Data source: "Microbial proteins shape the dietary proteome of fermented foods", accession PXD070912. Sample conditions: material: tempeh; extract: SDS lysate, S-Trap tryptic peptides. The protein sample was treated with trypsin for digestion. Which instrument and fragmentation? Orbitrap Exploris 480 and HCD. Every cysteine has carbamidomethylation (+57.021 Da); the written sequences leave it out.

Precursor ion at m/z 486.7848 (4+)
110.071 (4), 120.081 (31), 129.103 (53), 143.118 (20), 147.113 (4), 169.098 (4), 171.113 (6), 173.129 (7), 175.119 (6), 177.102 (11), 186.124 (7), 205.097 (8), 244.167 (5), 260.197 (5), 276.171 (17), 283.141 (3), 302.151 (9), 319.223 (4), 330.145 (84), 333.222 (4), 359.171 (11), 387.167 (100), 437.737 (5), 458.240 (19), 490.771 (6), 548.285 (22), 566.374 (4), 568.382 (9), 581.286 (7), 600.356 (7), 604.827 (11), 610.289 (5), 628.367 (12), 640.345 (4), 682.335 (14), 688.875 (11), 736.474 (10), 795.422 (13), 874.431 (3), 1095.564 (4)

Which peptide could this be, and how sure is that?
AVGKVLPALN[Deamidated]GKLTGMAFR
How sure: 99%
Competing matches: none found

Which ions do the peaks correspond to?
175.119 (y(1)), 581.286 (y(5)), 682.335 (y(6)), 795.422 (y(7)), 490.771 (y(9)++), 1095.564 (y(10)), 548.285 (y(10)++), 604.827 (y(11)++), 640.345 (y(12)++), 688.875 (y(13)++), 171.113 (b(2)), 568.382 (b(6)), 333.222 (b(7)++), 736.474 (b(8)), 143.118 (a(2)), 120.081 (immonium F)

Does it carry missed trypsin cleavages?
2, on the C-terminal side of K4 and K12.

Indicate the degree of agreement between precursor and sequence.
Calculation gives m/z 486.7829, hence an error of +3.8 ppm.

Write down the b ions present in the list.
b2, b6, b7 and b8.